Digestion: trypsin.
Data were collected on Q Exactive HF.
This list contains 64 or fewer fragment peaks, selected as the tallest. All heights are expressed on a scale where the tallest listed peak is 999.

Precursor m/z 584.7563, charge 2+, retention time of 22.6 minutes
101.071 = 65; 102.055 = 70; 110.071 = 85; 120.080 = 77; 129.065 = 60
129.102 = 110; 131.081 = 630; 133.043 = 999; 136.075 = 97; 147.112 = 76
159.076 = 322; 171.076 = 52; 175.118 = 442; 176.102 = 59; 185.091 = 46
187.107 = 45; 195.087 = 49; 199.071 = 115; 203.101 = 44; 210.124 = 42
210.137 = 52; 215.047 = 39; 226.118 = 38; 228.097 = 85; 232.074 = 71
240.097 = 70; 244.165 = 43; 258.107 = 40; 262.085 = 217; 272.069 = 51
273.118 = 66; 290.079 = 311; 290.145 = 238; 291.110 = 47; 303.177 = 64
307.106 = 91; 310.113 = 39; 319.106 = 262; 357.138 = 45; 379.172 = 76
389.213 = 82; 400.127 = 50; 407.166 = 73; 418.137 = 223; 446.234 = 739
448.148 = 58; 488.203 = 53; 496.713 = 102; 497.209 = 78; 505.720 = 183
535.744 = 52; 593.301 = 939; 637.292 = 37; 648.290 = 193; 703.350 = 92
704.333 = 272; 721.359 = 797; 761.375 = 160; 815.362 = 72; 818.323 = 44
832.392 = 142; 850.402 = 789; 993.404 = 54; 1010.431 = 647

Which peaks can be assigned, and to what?
175.12 (y1 +R); 290.15 (y2 +D); 389.21 (y3 +V); 446.23 (y4 +G); 593.30 (y5 +F); 721.36 (y6 +Q); 850.40 (y7 +E); 1010.43 (y8 +C(cam)); 505.72 (y8++); 159.08 (b2 +SA); 319.11 (b3 +C(cam)); 448.15 (b4 +E); 273.12 (y2-NH3); 703.35 (y6-H2O); 704.33 (y6-NH3); 832.39 (y7-H2O); 993.40 (y8-NH3); 496.71 (y8-H2O++); 497.21 (y8-NH3++); 131.08 (a2); 291.11 (a3); 232.07 (int AC(cam)); 240.10 (int EQ-H2O); 258.11 (int EQ); 262.09 (int C(cam)E-CO); 272.07 (int C(cam)E-H2O); 290.08 (int C(cam)E); 400.13 (int C(cam)EQ-H2O); 418.14 (int C(cam)EQ); 101.07 (imm Q); 102.06 (imm E); 120.08 (imm F); 133.04 (imm C(cam))

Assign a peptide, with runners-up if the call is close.
SAC(cam)EQFGVDR (99%)

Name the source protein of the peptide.
Myophilin-like isoform X1 (LOC116302598, A0A6P8IMJ4, Actinia tenebrosa), residues 98 to 107.

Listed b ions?
b2, b3 and b4.

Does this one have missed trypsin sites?
Zero.

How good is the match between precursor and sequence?
The expected m/z is 584.7562, making the error +0.1 ppm.